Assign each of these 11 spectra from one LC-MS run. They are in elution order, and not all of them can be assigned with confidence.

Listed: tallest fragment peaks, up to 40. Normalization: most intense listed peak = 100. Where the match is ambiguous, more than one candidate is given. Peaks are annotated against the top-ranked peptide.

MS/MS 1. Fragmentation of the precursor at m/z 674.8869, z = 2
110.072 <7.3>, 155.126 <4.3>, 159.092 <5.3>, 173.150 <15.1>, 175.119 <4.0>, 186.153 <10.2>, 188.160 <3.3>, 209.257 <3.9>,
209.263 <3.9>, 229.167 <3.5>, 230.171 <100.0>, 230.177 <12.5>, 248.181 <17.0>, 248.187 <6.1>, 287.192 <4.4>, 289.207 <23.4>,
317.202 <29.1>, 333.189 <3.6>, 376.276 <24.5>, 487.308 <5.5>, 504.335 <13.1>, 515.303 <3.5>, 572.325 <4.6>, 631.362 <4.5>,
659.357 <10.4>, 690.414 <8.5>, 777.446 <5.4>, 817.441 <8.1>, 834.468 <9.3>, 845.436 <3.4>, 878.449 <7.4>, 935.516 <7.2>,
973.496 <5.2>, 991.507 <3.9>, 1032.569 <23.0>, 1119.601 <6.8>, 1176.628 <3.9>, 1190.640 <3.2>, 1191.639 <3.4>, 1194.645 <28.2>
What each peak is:
y1	376.276
y2	504.335
y3	690.414
y4	777.446
y5	834.468
y6	935.516
y7	1032.569
b1	317.202
b3	515.303
b4	572.325
b5	659.357
b6	845.436
b7	973.496
y5-NH3	817.441
a1	289.207
a3	487.308
a5	631.362
imm. W	159.092
intact tag	230.171
Call: (tmt)-SPTGSWQK(tmt)
Confidence: very strong, 99%
PTMs: a TMT 6/10/11-plex tag on the N-terminus and a TMT 6/10/11-plex tag on K8
Chemical formula: C55[13C]8H99N13[15N]2O17
Explained intensity: 65%
Cleavages seen: 7 of 7
Protein match: Prostaglandin F2 receptor negative regulator (PTGFRN, Q9P2B2)

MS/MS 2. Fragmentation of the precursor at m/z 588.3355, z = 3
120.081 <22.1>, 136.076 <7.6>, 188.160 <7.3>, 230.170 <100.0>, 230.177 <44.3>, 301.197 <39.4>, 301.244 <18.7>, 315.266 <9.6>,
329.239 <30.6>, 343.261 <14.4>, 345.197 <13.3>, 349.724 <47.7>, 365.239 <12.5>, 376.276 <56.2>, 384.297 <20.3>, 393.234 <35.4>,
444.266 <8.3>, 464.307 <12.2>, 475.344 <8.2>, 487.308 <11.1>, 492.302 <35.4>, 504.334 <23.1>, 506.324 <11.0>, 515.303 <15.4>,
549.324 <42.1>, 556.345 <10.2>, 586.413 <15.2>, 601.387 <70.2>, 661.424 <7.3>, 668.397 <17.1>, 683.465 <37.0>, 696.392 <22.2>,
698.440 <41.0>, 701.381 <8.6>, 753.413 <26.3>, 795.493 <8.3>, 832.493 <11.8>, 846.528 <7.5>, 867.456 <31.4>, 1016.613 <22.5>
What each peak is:
y1	376.276
y2	504.334
y3	601.387
y3²⁺	301.197
y4	698.440
y4²⁺	349.724
y5	795.493
b1	393.234
b2	492.302
b3	549.324
b4	696.392
b5	753.413
b6	867.456
y2-NH3	487.308
a1	365.239
a2	464.307
a4	668.397
imm. F	120.081
imm. Y	136.076
intact tag	230.170
Call: (tmt)-YVGFGNTPPPQK(tmt)
Confidence: very strong, 99%
PTMs: a TMT 6/10/11-plex tag on the N-terminus and a TMT 6/10/11-plex tag on K12
Chemical formula: C77[13C]8H129N17[15N]2O21
Explained intensity: 67%
Cleavages seen: 11 of 11
Protein match: ADP-ribosylation factor GTPase-activating protein 1 (ARFGAP1, Q8N6T3)

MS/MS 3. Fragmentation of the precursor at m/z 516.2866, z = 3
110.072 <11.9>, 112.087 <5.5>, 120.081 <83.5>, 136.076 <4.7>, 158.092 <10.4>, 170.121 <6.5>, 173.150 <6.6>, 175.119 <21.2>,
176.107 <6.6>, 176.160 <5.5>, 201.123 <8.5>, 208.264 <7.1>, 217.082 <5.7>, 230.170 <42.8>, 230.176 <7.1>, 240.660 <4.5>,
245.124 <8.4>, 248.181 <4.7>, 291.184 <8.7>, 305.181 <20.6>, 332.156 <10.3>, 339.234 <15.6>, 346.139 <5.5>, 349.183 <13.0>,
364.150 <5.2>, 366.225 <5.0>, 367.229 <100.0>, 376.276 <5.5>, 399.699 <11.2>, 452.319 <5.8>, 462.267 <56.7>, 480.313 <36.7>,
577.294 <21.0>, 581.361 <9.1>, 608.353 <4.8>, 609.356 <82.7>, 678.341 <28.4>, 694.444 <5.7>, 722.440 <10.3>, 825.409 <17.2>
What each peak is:
y1	175.119
y3	349.183
y4	462.267
y5	577.294
y6	678.341
y7	825.409
b1	367.229
b2	480.313
b2²⁺	240.660
b3	609.356
b3²⁺	305.181
b4	722.440
y1-NH3	158.092
y2-NH3	245.124
y3-NH3	332.156
a1	339.234
a2	452.319
a3	581.361
a4	694.444
int. LS	201.123
int. TD	217.082
int. FTD-H2O	346.139
int. FTD	364.150
imm. H	110.072
imm. R-NH3	112.087
imm. F	120.081
intact tag	230.170
Call: (tmt)-HIEIFTDLSSR
Confidence: very strong, 99%
PTMs: a TMT 6/10/11-plex tag on the N-terminus
Chemical formula: C66[13C]4H112N17[15N]O21
Explained intensity: 88%
Cleavages seen: 9 of 10
Protein match: X-ray repair cross-complementing protein 5 (XRCC5, P13010)

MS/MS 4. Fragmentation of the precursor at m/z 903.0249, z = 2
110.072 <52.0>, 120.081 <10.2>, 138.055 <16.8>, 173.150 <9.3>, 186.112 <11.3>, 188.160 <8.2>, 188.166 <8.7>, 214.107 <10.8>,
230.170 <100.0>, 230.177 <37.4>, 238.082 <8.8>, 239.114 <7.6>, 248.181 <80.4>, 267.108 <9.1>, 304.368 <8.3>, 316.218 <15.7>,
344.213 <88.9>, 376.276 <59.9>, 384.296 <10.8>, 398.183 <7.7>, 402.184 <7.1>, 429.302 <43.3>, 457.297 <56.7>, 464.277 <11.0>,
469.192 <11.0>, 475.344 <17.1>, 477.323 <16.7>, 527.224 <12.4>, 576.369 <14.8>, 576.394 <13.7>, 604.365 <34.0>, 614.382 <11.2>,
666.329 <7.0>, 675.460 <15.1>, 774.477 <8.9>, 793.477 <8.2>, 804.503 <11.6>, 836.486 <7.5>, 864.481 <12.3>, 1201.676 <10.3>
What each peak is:
y1	376.276
y2	475.344
y3	576.394
y4	675.460
y5	804.503
y8	1201.676
b1	344.213
b2	457.297
b3	604.365
b5	864.481
a1	316.218
a2	429.302
a3	576.369
a5	836.486
int. HE-CO	239.114
int. HE	267.108
int. PYH	398.183
int. PYHE	527.224
imm. H	110.072
imm. F	120.081
intact tag	230.170
Call: (tmt)-NIFPYHEVTVK(tmt)
Confidence: very strong, 99%
PTMs: a TMT 6/10/11-plex tag on the N-terminus and a TMT 6/10/11-plex tag on K11
Chemical formula: C80[13C]8H135N17[15N]2O21
Explained intensity: 67%
Cleavages seen: 9 of 10
Protein match: Glycogen debranching enzyme (AGL, P35573)

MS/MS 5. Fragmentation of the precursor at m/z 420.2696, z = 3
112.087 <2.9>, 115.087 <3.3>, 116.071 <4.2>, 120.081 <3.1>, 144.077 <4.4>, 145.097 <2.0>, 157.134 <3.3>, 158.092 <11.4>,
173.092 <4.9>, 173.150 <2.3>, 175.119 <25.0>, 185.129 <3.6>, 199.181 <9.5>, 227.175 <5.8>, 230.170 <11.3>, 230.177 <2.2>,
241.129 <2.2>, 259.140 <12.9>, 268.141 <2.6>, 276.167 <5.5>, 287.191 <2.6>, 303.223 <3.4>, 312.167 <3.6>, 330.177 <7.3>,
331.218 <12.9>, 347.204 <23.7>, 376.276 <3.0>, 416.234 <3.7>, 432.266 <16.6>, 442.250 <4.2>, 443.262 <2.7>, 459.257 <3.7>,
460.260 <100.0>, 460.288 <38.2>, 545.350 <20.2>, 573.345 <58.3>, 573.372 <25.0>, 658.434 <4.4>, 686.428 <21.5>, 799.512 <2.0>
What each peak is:
y1	175.119
y2	276.167
y3	347.204
y4	460.288
y5	573.372
y5²⁺	287.191
b1	331.218
b2	460.260
b3	573.345
b4	686.428
b5	799.512
y1-NH3	158.092
y2-NH3	259.140
y3-NH3	330.177
y4-NH3	443.262
b2-H2O	442.250
a1	303.223
a2	432.266
a3	545.350
a4	658.434
int. AT-CO	145.097
int. LA-CO	157.134
int. AT	173.092
int. LA	185.129
int. II-CO	199.181
int. II	227.175
imm. R-NH3	112.087
intact tag	230.170
Call: (tmt)-TEIIILATR
Confidence: very strong, 99%
PTMs: a TMT 6/10/11-plex tag on the N-terminus
Chemical formula: C54[13C]4H104N13[15N]O16
Explained intensity: 92%
Cleavages seen: 8 of 8
Protein match: Small ribosomal subunit protein uS3 (RPS3, P23396)

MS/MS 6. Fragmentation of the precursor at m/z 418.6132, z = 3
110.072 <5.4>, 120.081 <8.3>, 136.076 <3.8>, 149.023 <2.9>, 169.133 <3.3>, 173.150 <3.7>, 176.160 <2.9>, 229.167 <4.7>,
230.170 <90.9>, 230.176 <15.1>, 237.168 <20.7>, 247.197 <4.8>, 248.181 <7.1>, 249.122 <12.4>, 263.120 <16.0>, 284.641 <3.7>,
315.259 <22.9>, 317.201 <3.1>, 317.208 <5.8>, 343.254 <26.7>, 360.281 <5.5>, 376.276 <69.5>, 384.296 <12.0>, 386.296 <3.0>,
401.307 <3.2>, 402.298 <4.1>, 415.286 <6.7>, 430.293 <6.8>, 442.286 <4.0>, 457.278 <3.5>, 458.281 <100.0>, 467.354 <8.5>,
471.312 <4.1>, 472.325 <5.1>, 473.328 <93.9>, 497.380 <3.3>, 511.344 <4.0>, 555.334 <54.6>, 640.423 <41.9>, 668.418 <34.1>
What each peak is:
y1	376.276
y2	473.328
y2²⁺	237.168
b1	343.254
b2	458.281
b3	555.334
b4	668.418
a1	315.259
a4	640.423
intact tag	230.170
Call: (tmt)-IDPLLPK(tmt)
Confidence: very strong, 99%
PTMs: a TMT 6/10/11-plex tag on the N-terminus and a TMT 6/10/11-plex tag on K7
Chemical formula: C54[13C]8H106N10[15N]2O14
Explained intensity: 76%
Cleavages seen: 6 of 6
Protein match: Large ribosomal subunit protein uL1m (MRPL1, Q9BYD6)

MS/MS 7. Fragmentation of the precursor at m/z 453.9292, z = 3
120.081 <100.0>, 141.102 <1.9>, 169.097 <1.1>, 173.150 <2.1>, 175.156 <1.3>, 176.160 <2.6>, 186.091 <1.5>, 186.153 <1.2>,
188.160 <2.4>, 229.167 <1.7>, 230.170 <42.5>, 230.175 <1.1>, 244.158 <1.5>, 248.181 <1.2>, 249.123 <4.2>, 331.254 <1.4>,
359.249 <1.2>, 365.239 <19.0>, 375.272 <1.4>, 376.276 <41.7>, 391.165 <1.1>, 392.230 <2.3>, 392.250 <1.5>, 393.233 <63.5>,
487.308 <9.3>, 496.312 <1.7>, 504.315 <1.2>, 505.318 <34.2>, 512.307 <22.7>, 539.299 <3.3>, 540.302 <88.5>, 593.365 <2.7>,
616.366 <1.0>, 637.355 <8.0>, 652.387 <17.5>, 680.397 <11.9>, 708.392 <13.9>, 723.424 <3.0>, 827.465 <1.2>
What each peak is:
y1	376.276
y2	505.318
y3	652.387
y4	723.424
b1	393.233
b2	540.302
b3	637.355
b4	708.392
y1-NH3	359.249
y2-H2O	487.308
y2-H2O²⁺	244.158
a1	365.239
a2	512.307
a4	680.397
int. PA-CO	141.102
int. PA	169.097
imm. F	120.081
intact tag	230.170
Call: (tmt)-YFPAFEK(tmt)
Confidence: very strong, 99%
PTMs: a TMT 6/10/11-plex tag on the N-terminus and a TMT 6/10/11-plex tag on K7
Chemical formula: C62[13C]8H100N10[15N]2O15
Explained intensity: 93%
Cleavages seen: 6 of 6

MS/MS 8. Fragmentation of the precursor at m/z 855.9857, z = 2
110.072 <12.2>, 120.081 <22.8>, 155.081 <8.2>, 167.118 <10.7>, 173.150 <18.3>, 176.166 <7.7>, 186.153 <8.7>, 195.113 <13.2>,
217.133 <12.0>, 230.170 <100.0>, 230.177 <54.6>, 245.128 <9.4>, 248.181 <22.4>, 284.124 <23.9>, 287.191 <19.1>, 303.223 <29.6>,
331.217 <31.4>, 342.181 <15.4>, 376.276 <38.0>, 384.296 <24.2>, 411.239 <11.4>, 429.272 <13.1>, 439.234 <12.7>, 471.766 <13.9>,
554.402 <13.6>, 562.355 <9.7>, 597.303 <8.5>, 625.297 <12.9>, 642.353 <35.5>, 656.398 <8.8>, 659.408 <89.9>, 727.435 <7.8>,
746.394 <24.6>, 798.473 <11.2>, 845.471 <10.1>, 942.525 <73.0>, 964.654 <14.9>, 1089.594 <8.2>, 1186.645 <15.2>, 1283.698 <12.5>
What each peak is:
y1	376.276
y2	562.355
y3	659.408
y5	845.471
y6	942.525
y6²⁺	471.766
y7	1089.594
y8	1186.645
y9	1283.698
y9²⁺	642.353
b1	331.217
a1	303.223
int. PG	155.081
int. PP-CO	167.118
int. PP	195.113
int. PF-CO	217.133
int. PF	245.128
int. PGE	284.124
int. PPF	342.181
int. PPPF	439.234
int. PPFPGE	625.297
imm. F	120.081
intact tag	230.170
Call: (tmt)-TPPPFPGEPWK(tmt)
Confidence: very strong, 99%
PTMs: a TMT 6/10/11-plex tag on the N-terminus and a TMT 6/10/11-plex tag on K11
Chemical formula: C78[13C]8H125N15[15N]2O19
Explained intensity: 68%
Cleavages seen: 9 of 10
Protein match: Heat shock protein beta-8 (HSPB8, Q9UJY1)

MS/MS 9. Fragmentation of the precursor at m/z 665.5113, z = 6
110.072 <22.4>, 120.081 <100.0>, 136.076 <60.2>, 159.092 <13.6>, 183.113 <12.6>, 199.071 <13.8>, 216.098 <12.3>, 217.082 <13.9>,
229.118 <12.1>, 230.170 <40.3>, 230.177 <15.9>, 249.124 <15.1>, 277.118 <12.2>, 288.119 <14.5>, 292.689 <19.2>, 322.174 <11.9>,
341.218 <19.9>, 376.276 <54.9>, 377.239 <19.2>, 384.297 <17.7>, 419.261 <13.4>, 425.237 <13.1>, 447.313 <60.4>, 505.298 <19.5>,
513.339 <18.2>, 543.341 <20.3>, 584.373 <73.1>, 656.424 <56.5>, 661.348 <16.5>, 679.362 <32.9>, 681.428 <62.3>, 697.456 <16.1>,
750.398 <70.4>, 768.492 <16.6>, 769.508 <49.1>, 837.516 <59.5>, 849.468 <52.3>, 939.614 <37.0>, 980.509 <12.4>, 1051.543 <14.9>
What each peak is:
y1	376.276
y2	447.313
y3	584.373
y3²⁺	292.689
y4	697.456
y5	768.492
b1	377.239
b2	505.298
b4	679.362
b5	750.398
b6	849.468
b4-H2O	661.348
int. SE-H2O	199.071
int. QS	216.098
int. SE	217.082
int. FE-CO	249.124
int. FE	277.118
int. EAS	288.119
imm. H	110.072
imm. F	120.081
imm. Y	136.076
intact tag	230.170
Call: (tmt)-FQSSAVM(ox)ALQEASEAYLVGLFEDTNLC(cam)AIHAK(tmt)
Confidence: strong, 90%
PTMs: a TMT 6/10/11-plex tag on the N-terminus, oxidation on M7, carbamidomethylation on C27 and a TMT 6/10/11-plex tag on K32
Chemical formula: C171[13C]8H281N41[15N]2O55S2
Explained intensity: 62%
Cleavages seen: 10 of 31
Protein match: Histone H3.2 (H3C15, Q71DI3)

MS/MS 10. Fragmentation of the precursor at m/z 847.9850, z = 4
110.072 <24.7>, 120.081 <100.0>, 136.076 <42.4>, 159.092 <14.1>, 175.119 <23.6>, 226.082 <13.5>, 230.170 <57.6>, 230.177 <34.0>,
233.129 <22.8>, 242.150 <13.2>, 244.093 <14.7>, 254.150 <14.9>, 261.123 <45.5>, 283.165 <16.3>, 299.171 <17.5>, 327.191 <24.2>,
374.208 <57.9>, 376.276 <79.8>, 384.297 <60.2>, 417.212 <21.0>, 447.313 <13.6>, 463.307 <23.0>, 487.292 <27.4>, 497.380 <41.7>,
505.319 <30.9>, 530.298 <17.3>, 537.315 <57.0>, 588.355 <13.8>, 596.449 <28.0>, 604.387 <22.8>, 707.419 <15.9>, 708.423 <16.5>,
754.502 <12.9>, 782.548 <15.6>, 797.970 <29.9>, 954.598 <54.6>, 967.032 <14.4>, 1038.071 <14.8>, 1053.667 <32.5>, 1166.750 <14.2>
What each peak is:
y1	376.276
y2	505.319
y3	604.387
b6	754.502
b17²⁺	967.032
b19²⁺	1038.071
imm. H	110.072
intact tag	230.170
Call: (tmt)-IGGILANELSVDEAALHAAVIAINEAVEK(tmt)
Confidence: weak, 60%
Lower-ranked matches: another sequence or form - weak, 40%

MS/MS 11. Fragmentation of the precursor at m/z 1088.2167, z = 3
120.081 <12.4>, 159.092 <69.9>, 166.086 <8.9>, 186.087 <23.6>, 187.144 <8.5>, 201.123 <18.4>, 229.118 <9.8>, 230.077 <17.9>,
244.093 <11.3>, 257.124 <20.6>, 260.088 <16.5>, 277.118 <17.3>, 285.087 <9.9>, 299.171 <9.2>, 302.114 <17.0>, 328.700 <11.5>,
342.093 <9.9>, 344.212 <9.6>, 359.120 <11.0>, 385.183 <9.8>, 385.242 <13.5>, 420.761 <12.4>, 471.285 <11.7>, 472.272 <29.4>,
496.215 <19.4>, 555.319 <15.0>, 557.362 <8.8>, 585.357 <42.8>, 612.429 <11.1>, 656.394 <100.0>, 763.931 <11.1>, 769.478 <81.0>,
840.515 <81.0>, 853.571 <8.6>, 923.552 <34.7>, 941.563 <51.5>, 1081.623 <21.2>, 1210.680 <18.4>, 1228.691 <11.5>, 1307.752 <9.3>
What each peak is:
y1	166.086
b1	344.212
b2	472.272
b3	585.357
b4	656.394
b5	769.478
b6	840.515
b7	941.563
b9	1228.691
y2-H2O	277.118
b7-H2O	923.552
b9-H2O	1210.680
a3	557.362
int. QG	186.087
int. LS	201.123
int. DI	229.118
int. DN	230.077
int. NE	244.093
int. QGA	257.124
int. SGD	260.088
int. IQG	299.171
int. WD	302.114
int. DNE	359.120
imm. F	120.081
imm. W	159.092
Call: (tmt)-NQLALATWTIQGAANALSGDVWDIDNEF
Confidence: strong, 90%
PTMs: a TMT 6/10/11-plex tag on the N-terminus
Chemical formula: C143[13C]4H221N36[15N]O47
Explained intensity: 80%
Cleavages seen: 9 of 27
Protein match: Transferrin receptor protein 1 (TFRC, P02786)

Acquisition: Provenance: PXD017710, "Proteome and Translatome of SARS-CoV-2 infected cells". Species of origin: Homo sapiens. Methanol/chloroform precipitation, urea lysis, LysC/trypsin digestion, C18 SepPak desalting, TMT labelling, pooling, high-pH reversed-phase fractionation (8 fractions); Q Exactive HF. Recorded for this sample: run type: fraction series; material: cells; fraction: 6. The protease used was trypsin. Recorded with HCD fragmentation (instrument: Q Exactive HF).